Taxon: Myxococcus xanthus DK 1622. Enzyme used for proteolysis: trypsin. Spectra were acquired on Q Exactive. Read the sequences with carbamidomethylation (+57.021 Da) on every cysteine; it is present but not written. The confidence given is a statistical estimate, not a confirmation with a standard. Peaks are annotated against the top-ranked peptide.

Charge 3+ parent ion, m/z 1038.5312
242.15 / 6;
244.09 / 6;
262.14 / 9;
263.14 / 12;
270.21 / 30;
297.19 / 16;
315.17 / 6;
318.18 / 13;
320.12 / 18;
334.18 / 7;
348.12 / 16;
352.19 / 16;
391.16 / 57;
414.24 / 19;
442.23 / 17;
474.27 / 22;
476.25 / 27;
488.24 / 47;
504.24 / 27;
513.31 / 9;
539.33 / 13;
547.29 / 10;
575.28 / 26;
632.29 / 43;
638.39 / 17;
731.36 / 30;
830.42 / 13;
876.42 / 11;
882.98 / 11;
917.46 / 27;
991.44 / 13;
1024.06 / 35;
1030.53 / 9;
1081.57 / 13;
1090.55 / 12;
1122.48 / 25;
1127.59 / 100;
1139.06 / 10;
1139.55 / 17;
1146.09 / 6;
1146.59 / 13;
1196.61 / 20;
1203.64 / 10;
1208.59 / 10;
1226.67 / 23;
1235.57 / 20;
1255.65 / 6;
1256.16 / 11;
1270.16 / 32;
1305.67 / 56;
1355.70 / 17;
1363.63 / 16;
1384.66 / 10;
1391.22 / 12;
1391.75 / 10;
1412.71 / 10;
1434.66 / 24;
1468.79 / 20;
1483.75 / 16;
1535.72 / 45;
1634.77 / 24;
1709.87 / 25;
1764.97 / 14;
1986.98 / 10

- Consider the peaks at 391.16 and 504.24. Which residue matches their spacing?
  Between the peaks lies a gap of 113.08, matching leucine or isoleucine (L/I), for which the residue mass is 113.08.

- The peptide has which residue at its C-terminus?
  Lysine (K).

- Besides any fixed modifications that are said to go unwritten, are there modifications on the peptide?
  None.

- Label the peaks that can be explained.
  242.15 is internal GIA, 262.14 is y2, 297.19 is internal PAK, 318.18 is internal FGI, 320.12 is internal DFG, 391.16 is b4, 476.25 is a5, 488.24 is y4, 504.24 is b5, 547.29 is a6, 575.28 is b6, 632.29 is y6, 638.39 is internal PAKLEV, 731.36 is y7, 830.42 is y8, 882.98 is y17 2+, 917.46 is y9, 1024.06 is y20 2+, 1030.53 is y10, 1081.57 is y21 2+, 1090.55 is b21-NH3 2+, 1127.59 is y11, 1146.09 is y22 2+, 1146.59 is y22 2+ isotope, 1196.61 is y23 2+, 1226.67 is y12, 1270.16 is b25 2+, 1305.67 is y25 2+, 1355.70 is y13, 1468.79 is y14, 1764.97 is y17, 1986.98 is b19

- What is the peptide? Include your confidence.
  ADFGIAFTEDGPQPAKLEVPISVVGSPEDK [0.98]
Probably co-isolated: VGDGIVTAQIMDTWDGIER (2+), giving 442.23 is b5, 474.27 is y4, 876.42 is y7, 991.44 is y8, 1122.48 is y9, 1235.57 is y10, 1363.63 is y11, 1434.66 is y12, 1535.72 is y13